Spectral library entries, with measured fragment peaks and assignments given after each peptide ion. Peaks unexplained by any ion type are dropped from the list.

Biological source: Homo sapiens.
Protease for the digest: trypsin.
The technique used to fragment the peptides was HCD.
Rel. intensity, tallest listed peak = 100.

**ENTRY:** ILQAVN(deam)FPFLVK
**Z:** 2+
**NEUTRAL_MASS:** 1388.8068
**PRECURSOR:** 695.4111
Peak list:
- 101.072[50.3] imm(Q)
- 120.081[54.2] imm(F)
- 129.102[36.3] y1-H2O
- 130.086[23.5] y1-NH3
- 147.113[35.4] y1
- 172.108[9.6] internal-QA-CO
- 199.181[100.0] a2
- 200.102[18.5] internal-QA
- 215.103[4.6] internal-VN(deam)
- 217.134[15.3] internal-FP-CO
- 227.175[42.1] b2
- 242.150[34.6] internal-LQ
- 245.129[44.3] internal-FP
- 246.181[16.7] y2
- 261.160[4.3] internal-FL
- 286.140[4.1] internal-AVN(deam)
- 299.172[4.3] internal-QAV
- 313.187[14.5] internal-LQA
- 355.234[32.7] b3
- 358.213[49.4] internal-PFL
- 359.265[21.5] y3
- 360.155[8.6] internal-N(deam)FP
- 392.198[5.1] internal-FPF
- 457.281[21.4] internal-PFLV
- 507.223[4.6] internal-N(deam)FPF
- 603.387[60.4] y5
- 750.456[34.2] y6
- 865.486[25.2] y7
- 964.550[16.9] y8
- 1035.587[23.0] y9
- 1146.618[9.3] y10-NH3
Conf.: 0.99

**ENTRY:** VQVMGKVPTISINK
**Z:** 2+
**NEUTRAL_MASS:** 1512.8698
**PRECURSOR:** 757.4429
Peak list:
- 101.072[5.5] imm(Q)
- 129.102[59.5] y1-H2O
- 130.087[9.2] y1-NH3
- 147.113[10.9] y1
- 171.113[5.8] internal-PT-CO
- 173.128[4.3] internal-IS-CO
- 181.098[3.9] internal-PT-H2O
- 183.113[5.2] internal-IS-H2O
- 186.124[13.5] internal-GK
- 197.129[4.3] internal-VP
- 199.107[6.0] internal-PT
- 200.139[11.5] a2
- 201.124[5.6] internal-IS
- 211.108[18.8] b2-NH3
- 215.139[6.1] internal-TI
- 228.134[100.0] b2
- 244.130[7.7] y2-NH3
- 261.156[23.7] y2
- 294.181[7.4] internal-PTI-H2O
- 312.191[4.5] internal-PTI
- 317.164[7.7] internal-MGK
- 327.203[28.7] b3
- 374.239[4.2] y3
- 399.224[8.2] internal-PTIS
- 416.234[9.9] internal-VMGK
- 461.272[13.3] y4
- 574.357[4.0] y5
- 742.429[12.1] b7
- 772.456[40.8] y7
- 871.527[9.9] y8
- 1056.640[11.5] y10
- 1187.679[8.7] y11
- 1286.750[5.7] y12
Conf.: 0.99

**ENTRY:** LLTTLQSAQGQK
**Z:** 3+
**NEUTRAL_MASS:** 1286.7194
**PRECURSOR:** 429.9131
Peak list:
- 129.102[31.0] y1-H2O
- 130.086[33.7] y1-NH3
- 131.081[11.4] internal-SA-CO
- 147.113[29.4] y1
- 159.076[10.0] internal-SA
- 175.108[15.6] internal-TT-CO
- 185.092[46.4] internal-TT-H2O
- 186.087[7.1] internal-QG
- 187.144[20.9] internal-LT-CO
- 197.128[9.7] internal-LT-H2O
- 199.180[100.0] a2
- 200.103[9.6] internal-AQ
- 203.101[12.8] internal-TT
- 215.139[19.9] internal-LT
- 227.175[58.8] b2
- 242.149[7.0] internal-LQ
- 257.160[9.6] y2-H2O
- 258.144[21.1] y2-NH3
- 269.123[9.0] internal-QSA-H2O
- 275.171[7.8] y2
- 287.135[6.9] internal-QSA
- 298.176[40.1] internal-LTT-H2O
- 310.212[24.6] b3-H2O
- 314.146[9.6] internal-QGQ
- 315.166[10.7] y3-NH3
- 316.186[7.1] internal-LTT
- 328.222[14.2] b3
- 332.192[54.2] y3
- 364.688[7.2] y7-H2O 2+
- 411.260[45.2] b4-H2O
- 442.241[20.2] y4-H2O
- 443.224[49.8] y4-NH3
- 460.252[26.5] y4
- 524.343[13.6] b5-H2O
- 531.289[35.8] y5
- 542.358[6.9] b5
- 600.310[7.7] y6-H2O
- 601.295[8.9] y6-NH3
- 618.320[96.2] y6
- 644.367[6.1] precursor 2+
- 728.366[10.8] y7-H2O
- 729.354[31.8] y7-NH3
- 746.382[10.7] y7
- 841.451[7.5] y8-H2O
- 859.463[6.7] y8
- 1287.724[6.6] precursor
Conf.: 0.99